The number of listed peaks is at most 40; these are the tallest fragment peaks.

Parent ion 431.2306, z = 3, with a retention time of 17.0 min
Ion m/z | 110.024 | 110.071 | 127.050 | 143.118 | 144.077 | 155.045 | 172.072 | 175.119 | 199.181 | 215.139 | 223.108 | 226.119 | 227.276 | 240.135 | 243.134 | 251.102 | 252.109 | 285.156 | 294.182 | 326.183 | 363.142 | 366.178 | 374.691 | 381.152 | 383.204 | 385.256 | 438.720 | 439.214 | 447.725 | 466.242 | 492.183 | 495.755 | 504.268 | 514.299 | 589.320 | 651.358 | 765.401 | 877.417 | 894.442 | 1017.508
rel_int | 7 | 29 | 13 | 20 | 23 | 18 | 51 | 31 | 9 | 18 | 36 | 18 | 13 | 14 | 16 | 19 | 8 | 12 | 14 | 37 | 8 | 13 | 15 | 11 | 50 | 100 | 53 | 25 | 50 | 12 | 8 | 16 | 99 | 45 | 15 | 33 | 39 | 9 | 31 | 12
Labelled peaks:
y1+: 175.119
y3+: 385.256
y4+: 514.299
y5+: 651.358
y5++: 326.183
y6+: 765.401
y6++: 383.204
y7+: 894.442
y7++: 447.725
y8++: 504.268
y10++: 589.320
b2+: 172.072
b3+: 285.156
y6-NH3++: 374.691
y7-NH3+: 877.417
y7-H2O++: 438.720
y7-NH3++: 439.214
y8-NH3++: 495.755
b2-NH3+: 155.045
a2+: 144.077
IE-CO internal: 215.139
IE internal: 243.134
NH internal: 252.109
ENH-H2O internal: 363.142
ENH internal: 381.152
imm. H: 110.071
Potential peptides:
- NGIIENHEPLR, probability 0.99
Modified residues: none
Chemical formula: C55H90N18O18
Intensity explained: 80%
Cleavages seen: 9 of 10
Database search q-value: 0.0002
Neutral mass: 1290.670 Da
Stretches of unproven order: P9-L10

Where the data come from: Digestion: trypsin. Fragmentation type: HCD.